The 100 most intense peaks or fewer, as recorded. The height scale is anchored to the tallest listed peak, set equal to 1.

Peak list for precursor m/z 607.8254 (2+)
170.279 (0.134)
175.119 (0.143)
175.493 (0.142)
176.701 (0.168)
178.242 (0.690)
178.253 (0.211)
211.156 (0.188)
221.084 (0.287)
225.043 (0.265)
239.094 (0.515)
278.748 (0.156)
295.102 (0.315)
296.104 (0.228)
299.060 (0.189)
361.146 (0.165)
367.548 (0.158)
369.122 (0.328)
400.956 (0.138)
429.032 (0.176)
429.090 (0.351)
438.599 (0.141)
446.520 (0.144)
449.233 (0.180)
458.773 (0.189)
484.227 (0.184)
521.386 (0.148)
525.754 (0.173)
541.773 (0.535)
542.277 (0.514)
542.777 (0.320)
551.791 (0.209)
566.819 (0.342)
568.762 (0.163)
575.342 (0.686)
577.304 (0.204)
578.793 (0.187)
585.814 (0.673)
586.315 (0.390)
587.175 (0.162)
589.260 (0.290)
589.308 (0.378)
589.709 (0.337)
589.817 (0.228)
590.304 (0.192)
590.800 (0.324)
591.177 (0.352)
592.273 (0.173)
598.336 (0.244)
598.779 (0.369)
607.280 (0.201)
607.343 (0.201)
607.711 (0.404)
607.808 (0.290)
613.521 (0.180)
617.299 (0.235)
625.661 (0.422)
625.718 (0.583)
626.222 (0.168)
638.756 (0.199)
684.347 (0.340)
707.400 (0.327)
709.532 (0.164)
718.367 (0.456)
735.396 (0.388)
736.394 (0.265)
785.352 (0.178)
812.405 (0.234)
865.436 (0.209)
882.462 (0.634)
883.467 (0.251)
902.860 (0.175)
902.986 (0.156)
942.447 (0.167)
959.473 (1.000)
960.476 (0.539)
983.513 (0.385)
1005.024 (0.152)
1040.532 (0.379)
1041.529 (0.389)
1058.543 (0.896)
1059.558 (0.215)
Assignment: RVFQGFFTGR
Probability: 99%
Mods: none
Molecular formula: C57H83N17O13
Precursor error: +0.5 ppm
Backbone bonds with an ion: 8 of 9
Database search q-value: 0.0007
From protein: Kinesin-like protein KIF20A (KIF20A, O95235)
Residues: 466-475
Taxon: Homo sapiens
Observed mass: 1213.636 Da
Order not shown by the fragments: G5-F6
Interpreted peaks:
* 175.119 = y1
* 684.347 = y6
* 707.400 = a6
* 718.367 = b6-NH3
* 735.396 = b6
* 736.394 = b6 13C
* 812.405 = y7
* 865.436 = b7-NH3
* 882.462 = b7
* 883.467 = b7 13C
* 942.447 = y8-NH3
* 959.473 = y8
* 960.476 = y8 13C
* 983.513 = b8
* 1040.532 = b9
* 1041.529 = b9 13C
* 1058.543 = y9

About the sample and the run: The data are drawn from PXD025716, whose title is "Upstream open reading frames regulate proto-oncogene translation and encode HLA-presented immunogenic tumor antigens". The sample comes from Homo sapiens. Sample conditions: material: CD34-enriched hematopoietic progenitor cells from mobilized blood; clinical group: benign (no hematological malignancy); extract: HLA class I peptides (W6/32 immunoaffinity); method: nano-LC-MS/MS, Orbitrap Fusion Lumos, CID, positive. Digestion protocol: none (no protease). Fragmentation was done with CID.